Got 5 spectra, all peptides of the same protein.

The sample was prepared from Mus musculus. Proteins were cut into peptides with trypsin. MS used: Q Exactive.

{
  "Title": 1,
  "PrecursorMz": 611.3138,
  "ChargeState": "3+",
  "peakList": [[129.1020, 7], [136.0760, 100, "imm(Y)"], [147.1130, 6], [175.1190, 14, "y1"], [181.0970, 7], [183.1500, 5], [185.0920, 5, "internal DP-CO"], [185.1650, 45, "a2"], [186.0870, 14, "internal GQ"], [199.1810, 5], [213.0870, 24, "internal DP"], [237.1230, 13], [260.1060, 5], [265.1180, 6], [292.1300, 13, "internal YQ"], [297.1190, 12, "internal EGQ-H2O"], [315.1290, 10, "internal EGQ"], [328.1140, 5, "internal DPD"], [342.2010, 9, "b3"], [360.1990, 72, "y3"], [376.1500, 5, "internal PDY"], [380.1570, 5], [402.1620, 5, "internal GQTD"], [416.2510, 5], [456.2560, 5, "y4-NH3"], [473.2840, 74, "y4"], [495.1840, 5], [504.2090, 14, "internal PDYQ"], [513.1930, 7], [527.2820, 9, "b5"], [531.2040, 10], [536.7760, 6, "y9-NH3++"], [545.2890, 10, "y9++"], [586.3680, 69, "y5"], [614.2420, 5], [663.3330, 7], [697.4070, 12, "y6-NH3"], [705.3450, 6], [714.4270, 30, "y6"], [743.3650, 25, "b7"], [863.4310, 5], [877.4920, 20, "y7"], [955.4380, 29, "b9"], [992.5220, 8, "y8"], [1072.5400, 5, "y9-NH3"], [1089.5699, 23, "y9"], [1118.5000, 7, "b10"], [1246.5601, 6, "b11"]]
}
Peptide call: VIEGQTDPDYQLLGQR
Conf.: almost certain

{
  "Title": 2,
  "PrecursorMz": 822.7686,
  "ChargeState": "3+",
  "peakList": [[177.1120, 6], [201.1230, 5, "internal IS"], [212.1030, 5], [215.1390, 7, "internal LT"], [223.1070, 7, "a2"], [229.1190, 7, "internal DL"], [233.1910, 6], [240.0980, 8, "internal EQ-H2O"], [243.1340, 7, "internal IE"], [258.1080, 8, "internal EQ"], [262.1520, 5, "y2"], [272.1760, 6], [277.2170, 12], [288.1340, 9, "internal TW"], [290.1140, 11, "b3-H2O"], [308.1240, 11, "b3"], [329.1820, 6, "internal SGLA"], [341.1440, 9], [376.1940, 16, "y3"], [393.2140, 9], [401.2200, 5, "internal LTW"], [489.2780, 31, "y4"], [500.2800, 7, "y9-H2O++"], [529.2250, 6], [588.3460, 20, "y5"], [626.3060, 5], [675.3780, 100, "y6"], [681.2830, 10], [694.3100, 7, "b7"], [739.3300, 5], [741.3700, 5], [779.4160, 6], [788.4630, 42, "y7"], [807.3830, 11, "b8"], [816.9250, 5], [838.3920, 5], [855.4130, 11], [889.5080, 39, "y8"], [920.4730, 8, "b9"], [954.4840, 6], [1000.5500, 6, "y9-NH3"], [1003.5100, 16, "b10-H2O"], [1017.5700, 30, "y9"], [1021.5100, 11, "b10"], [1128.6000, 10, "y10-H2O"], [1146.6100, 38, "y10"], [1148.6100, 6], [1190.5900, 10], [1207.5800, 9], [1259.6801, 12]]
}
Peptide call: YSGLASDLLTWIEQTISVLNSR
Conf.: almost certain

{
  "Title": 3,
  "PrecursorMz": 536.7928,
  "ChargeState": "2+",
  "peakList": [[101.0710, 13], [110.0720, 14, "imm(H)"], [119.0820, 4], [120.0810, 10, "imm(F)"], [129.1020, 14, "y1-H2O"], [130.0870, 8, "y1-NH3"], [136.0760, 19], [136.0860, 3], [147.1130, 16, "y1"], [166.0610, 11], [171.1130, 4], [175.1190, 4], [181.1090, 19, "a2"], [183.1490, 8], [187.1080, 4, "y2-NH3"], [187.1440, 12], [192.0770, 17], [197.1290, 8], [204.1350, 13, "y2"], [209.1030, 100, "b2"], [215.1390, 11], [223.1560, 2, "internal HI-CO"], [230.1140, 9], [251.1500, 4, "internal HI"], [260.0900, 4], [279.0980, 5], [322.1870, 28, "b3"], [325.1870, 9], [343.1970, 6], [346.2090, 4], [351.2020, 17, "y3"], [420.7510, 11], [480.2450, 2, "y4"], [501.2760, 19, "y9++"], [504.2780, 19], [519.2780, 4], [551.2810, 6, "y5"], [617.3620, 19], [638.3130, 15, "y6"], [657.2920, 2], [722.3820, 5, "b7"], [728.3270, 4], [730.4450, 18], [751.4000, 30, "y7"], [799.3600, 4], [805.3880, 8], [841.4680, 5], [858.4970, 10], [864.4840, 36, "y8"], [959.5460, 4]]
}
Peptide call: AHILSAEFGK
Conf.: almost certain

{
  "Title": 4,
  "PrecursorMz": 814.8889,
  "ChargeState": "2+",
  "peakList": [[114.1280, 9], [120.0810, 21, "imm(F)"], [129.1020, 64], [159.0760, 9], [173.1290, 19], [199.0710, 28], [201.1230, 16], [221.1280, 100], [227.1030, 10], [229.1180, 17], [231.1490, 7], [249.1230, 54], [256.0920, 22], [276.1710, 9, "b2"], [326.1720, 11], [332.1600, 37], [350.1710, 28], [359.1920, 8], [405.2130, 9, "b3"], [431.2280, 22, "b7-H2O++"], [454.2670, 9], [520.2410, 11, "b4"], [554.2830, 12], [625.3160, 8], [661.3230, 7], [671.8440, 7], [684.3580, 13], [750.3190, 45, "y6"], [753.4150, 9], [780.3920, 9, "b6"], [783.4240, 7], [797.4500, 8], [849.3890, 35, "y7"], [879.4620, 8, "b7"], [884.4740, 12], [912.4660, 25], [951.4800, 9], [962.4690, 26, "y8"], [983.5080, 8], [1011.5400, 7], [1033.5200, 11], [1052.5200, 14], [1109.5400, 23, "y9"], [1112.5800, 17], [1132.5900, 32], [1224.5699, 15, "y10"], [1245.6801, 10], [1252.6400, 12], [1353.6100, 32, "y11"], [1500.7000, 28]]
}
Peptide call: KFEDFLVSMENNR
Conf.: almost certain

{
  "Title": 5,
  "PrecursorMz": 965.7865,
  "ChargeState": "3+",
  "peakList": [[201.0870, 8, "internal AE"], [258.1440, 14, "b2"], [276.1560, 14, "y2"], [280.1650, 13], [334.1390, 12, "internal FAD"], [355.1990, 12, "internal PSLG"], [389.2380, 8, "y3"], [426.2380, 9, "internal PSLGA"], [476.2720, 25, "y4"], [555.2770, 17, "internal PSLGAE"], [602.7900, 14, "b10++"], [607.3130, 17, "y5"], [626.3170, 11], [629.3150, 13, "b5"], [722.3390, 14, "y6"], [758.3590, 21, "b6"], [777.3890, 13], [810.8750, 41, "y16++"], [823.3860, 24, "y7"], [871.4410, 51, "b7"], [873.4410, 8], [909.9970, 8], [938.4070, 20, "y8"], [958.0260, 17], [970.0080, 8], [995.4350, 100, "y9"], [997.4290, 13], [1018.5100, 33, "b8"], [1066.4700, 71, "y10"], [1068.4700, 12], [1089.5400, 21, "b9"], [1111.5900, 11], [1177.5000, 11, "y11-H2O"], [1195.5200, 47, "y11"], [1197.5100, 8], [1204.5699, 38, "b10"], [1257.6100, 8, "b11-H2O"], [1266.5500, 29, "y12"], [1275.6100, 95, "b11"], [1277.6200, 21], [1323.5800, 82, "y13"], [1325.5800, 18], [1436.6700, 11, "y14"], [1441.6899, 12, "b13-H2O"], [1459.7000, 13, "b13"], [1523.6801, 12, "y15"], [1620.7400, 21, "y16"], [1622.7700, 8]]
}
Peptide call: KEELEELFADAPSLGAEAGDTDMSIEK
Conf.: almost certain

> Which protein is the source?
Spectrin beta chain, erythrocytic (Sptb, P15508).